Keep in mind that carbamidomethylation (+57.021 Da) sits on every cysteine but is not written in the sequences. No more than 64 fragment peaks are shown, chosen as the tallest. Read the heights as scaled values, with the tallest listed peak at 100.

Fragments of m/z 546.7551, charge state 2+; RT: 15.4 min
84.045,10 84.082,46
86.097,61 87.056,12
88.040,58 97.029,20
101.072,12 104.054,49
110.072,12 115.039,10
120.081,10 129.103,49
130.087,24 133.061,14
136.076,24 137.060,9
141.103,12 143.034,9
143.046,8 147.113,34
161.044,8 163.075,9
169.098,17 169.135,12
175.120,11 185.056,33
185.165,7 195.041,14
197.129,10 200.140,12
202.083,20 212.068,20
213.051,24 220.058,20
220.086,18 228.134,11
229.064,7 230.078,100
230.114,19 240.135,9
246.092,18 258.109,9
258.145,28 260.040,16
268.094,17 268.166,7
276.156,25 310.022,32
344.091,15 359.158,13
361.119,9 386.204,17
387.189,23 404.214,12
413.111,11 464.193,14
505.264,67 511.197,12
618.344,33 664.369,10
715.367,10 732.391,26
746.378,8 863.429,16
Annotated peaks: 147.113 (y1 +K) | 276.156 (y2 +E) | 404.214 (y3 +Q) | 505.264 (y4 +T) | 618.344 (y5 +I) | 732.391 (y6 +N) | 863.429 (y7 +M) | 230.078 (b2 +DN) | 361.119 (b3 +M) | 129.103 (y1-H2O) | 130.087 (y1-NH3) | 258.145 (y2-H2O) | 386.204 (y3-H2O) | 387.189 (y3-NH3) | 715.367 (y6-NH3) | 212.068 (b2-H2O) | 213.051 (b2-NH3) | 344.091 (b3-NH3) | 88.040 (a1) | 202.083 (a2) | 200.140 (internal NI-CO) | 228.134 (internal NI) | 230.114 (internal TQ) | 246.092 (internal NM) | 258.109 (internal QE) | 359.158 (internal TQE) | 84.045 (Imm-E-H2O) | 84.082 (Imm-K-NH3) | 86.097 (Imm-L/I) | 87.056 (Imm-N) | 101.072 (Imm-Q) | 104.054 (Imm-M)
Proposed sequence: DNMNITQEK
Estimated confidence: firm
Modifications: none
Molecular formula: C43H73N13O18S
Calculated monoisotopic mass: 1091.4917 Da
Backbone bonds with an ion: 7 of 8
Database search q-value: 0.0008
Termini: one end was not made by the enzyme
Residues whose order the peaks leave open: D1-N2

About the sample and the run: In terms of species, the sample is from Plasmodium falciparum 3D7. Sample conditions: treatment: Myc-Trap immunoprecipitation; extract: anti-Myc immunoprecipitate eluate. Protease: trypsin. The mass spectrometer used was Q Exactive HF, with HCD as the fragmentation method.